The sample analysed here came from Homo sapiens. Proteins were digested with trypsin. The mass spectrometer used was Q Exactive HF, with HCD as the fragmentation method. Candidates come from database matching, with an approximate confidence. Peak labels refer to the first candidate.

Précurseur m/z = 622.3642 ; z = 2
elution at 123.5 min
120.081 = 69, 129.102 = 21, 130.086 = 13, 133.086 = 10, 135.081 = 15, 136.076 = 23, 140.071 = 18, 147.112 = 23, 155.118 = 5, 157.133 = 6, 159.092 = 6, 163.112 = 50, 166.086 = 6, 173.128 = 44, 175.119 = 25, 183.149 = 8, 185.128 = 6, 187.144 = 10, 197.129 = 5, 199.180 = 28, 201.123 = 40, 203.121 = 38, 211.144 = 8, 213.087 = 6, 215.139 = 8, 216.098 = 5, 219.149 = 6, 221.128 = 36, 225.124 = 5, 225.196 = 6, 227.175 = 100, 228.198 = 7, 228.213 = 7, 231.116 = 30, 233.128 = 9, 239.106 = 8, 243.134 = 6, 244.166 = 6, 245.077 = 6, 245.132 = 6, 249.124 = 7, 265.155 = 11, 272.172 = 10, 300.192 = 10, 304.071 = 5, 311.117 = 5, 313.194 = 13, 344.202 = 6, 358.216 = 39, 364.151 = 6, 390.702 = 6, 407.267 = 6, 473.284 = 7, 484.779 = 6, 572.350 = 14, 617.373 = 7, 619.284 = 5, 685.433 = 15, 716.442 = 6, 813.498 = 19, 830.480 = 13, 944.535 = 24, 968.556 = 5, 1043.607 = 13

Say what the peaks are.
{"175.119": "y1", "473.284": "y4", "572.350": "y5", "685.433": "y6", "813.498": "y7", "944.535": "y8", "1043.607": "y9", "201.123": "b2", "300.192": "b3", "173.128": "a2", "344.202": "int(IVM)"}

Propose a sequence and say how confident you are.
1. SIVMQIVNALR | secure, 99%

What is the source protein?
Serine/threonine-protein kinase tousled-like 1 (TLK1, Q9UKI8), residues 563 to 573.

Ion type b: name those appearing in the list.
b2 and b3.

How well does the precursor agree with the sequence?
Since the calculated m/z is 622.3632, the error works out to +1.6 ppm.

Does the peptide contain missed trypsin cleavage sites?
The peptide contains none.